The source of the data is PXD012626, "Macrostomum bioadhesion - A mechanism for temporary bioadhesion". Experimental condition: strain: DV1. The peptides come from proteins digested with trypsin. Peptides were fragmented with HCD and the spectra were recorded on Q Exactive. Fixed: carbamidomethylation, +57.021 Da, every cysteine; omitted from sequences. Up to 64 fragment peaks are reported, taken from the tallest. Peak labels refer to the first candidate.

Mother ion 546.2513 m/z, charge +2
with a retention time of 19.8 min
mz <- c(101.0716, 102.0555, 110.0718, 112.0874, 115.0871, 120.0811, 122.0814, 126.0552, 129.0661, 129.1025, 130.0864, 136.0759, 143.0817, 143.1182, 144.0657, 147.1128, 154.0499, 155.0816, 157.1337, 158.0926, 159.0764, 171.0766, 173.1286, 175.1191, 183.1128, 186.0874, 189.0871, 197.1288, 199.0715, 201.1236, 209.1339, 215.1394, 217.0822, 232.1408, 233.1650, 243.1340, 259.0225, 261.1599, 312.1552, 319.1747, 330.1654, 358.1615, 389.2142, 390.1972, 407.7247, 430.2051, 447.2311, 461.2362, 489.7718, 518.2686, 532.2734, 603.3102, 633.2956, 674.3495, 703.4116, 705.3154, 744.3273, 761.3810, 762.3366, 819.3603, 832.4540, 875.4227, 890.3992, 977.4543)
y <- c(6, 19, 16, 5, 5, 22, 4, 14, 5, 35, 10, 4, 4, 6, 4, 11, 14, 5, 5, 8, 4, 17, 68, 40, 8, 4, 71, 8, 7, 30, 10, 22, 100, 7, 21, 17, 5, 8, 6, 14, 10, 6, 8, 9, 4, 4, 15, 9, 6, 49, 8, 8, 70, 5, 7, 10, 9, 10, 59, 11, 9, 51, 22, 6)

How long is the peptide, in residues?
Residues: 10.

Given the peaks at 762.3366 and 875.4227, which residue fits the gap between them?
Measured gap 113.0861 versus residue mass 113.0841: a match to leucine or isoleucine (L/I).

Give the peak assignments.
immonium Q = 101.0716, immonium E = 102.0555, immonium R-17 = 112.0874, y(1)-17 = 158.0926, y(1) = 175.1191, a(2) = 189.0871, b(2)-18 = 199.0715, internal-EL-28 = 215.1394, b(2) = 217.0822, y(2) = 232.1408, internal-EL = 243.1340, b(3)-18 = 312.1552, y(3) = 319.1747, b(3) = 330.1654, internal-LED = 358.1615, y(4)-17 = 430.2051, y(4) = 447.2311, y(5) = 518.2686, y(6) = 633.2956, y(7)-18 = 744.3273, y(7) = 762.3366, y(8) = 875.4227

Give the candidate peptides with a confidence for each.
SELEDAQSGR (high)
Looks chimeric with: LSESAAAAAGDK (2+), giving y(1) = 147.1128, b(2) = 201.1236, y(4) = 390.1972, y(5) = 461.2362, y(6) = 532.2734, y(7) = 603.3102, y(8) = 674.3495, y(9) = 761.3810, y(11) = 977.4543